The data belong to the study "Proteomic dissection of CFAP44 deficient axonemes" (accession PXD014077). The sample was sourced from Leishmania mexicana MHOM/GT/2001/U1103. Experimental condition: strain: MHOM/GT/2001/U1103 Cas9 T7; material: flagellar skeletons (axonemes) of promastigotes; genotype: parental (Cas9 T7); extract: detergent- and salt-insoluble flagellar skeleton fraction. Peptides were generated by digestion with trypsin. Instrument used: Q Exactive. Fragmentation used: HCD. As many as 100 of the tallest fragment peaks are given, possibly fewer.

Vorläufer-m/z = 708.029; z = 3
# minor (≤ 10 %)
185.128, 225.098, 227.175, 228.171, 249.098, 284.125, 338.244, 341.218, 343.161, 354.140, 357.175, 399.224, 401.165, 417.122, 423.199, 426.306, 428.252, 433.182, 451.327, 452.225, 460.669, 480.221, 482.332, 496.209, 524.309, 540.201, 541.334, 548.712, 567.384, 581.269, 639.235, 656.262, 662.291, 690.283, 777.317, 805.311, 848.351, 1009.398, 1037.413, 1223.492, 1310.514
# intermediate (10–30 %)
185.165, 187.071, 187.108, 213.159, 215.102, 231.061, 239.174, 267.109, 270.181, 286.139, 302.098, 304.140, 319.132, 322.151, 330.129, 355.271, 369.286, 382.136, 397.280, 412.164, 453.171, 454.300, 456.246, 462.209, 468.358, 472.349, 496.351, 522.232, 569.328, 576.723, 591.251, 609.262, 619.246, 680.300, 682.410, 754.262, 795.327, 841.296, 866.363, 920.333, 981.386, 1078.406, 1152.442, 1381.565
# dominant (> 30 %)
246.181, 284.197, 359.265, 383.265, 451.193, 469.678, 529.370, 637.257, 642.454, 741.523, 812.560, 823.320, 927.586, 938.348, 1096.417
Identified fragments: 246.181 (y2 +VK); 359.265 (y3 +L); 472.349 (y4 +L); 529.370 (y5 +G); 642.454 (y6 +L); 741.523 (y7 +V); 812.560 (y8 +A); 927.586 (y9 +D); 343.161 (b4); 480.221 (b5 +H); 609.262 (b6 +E); 680.300 (b7 +A); 795.327 (b8 +D); 866.363 (b9 +A); 981.386 (b10 +D); 1096.417 (b11 +D); 548.712 (b11++); 1310.514 (b13 +VD); 228.171 (y2-H2O); 462.209 (b5-H2O); 591.251 (b6-H2O); 662.291 (b7-H2O); 777.317 (b8-H2O); 848.351 (b9-H2O); 1078.406 (b11-H2O); 452.225 (a5); 581.269 (a6); 270.181 (int. VLG); 284.197 (int. AVL); 286.139 (int. VDA); 302.098 (int. DAD); 304.140 (int. PSH-H2O); 322.151 (int. PSH); 330.129 (int. DDV); 341.218 (int. AVLG); 354.140 (int. SHE); 383.265 (int. VLGL); 397.280 (int. LGLL); 399.224 (int. DAVL); 401.165 (int. ADDV); 417.122 (int. DADD); 451.193 (int. PSHE); 453.171 (int. HEAD); 522.232 (int. PSHEA); 637.257 (int. PSHEAD)
Sequence: SAPSHEADADDVDAVLGLLVK
Posterior probability: 0.99
Modified residues: none
Monoisotopic mass: 2121.0590 Da
Cleavages seen: 16 of 20
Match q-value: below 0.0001
Protein: Paraflagellar rod component (LMXM_36_4780, E9ATR2)
Protein's organism: Leishmania mexicana
Observed mass: 2121.065 Da
Residues the ladder does not order: S1-S4, V20-K21